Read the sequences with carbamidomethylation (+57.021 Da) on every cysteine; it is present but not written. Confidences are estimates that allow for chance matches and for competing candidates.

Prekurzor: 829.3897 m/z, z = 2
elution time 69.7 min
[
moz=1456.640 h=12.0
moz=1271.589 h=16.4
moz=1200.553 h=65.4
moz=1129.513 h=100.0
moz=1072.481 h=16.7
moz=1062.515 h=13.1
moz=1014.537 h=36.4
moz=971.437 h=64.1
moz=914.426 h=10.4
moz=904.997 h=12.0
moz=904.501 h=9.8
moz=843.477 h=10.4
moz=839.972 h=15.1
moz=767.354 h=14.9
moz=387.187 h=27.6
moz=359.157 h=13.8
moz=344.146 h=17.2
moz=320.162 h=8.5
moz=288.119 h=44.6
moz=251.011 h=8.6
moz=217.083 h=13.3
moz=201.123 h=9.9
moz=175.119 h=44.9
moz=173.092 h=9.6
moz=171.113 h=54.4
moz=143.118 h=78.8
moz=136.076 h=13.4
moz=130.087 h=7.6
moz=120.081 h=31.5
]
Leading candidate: AVTDAAGTGFSCLMTR
Confidence: 0.99
Modifications: only the fixed ones; Theoretical neutral mass: 1656.7600 Da; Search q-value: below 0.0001; Protein's organism: Paracoccus denitrificans; Order taken from the database: A1-V2, T3-D4, S11-T15
Marked peaks: 120.081 [immonium F], 143.118 [a2], 171.113 [b2], 175.119 [y1], 201.123 [internal-VT], 217.083 [internal-TD], 288.119 [internal-TDA], 359.157 [internal-TDAA], 387.187 [b4], 767.354 [y6], 914.426 [y7], 971.437 [y8], 1072.481 [y9], 1129.513 [y10], 1200.553 [y11], 1271.589 [y12]

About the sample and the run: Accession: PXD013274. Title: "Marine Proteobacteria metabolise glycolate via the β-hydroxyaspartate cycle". The sample was prepared from Paracoccus denitrificans PD1222. Digestion was done with trypsin. Instrument | Q Exactive.